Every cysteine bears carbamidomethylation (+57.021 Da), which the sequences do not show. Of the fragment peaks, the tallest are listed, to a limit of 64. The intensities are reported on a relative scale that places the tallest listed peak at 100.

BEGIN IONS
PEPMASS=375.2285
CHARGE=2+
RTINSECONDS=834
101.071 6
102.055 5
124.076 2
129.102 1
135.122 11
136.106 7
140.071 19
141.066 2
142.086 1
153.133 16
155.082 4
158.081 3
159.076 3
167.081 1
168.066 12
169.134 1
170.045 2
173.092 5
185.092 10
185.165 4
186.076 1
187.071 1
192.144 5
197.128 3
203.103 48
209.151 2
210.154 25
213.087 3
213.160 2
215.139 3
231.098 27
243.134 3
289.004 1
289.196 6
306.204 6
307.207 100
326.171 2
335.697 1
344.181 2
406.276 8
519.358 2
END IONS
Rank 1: TEIVPGK(+6.02) [99%]
Explained intensity: 78%; Bonds covered: 5 of 6; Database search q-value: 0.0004; Observed mass: 748.442 Da
Peak identities:
307.207,y3
203.103,a2
231.098,b2
210.154,y2
153.133,y1
135.122,y1-H2O
406.276,y4
136.106,y1-NH3
289.196,y3-H2O
102.055,imm. E
192.144,y2-H2O
155.082,PG internal
185.165,IV-CO internal
197.128,VP internal
215.139,EI-CO internal
213.087,b2-H2O
243.134,EI internal
344.181,b3
519.358,y5
213.160,IV internal
326.171,b3-H2O
169.134,VP-CO internal

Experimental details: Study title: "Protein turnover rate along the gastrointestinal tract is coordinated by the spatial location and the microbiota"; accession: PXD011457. The biological source of the sample is Mus musculus. Sample conditions: treatment: germ-free. The peptides come from proteins digested with trypsin. For these spectra the fragmentation method was HCD.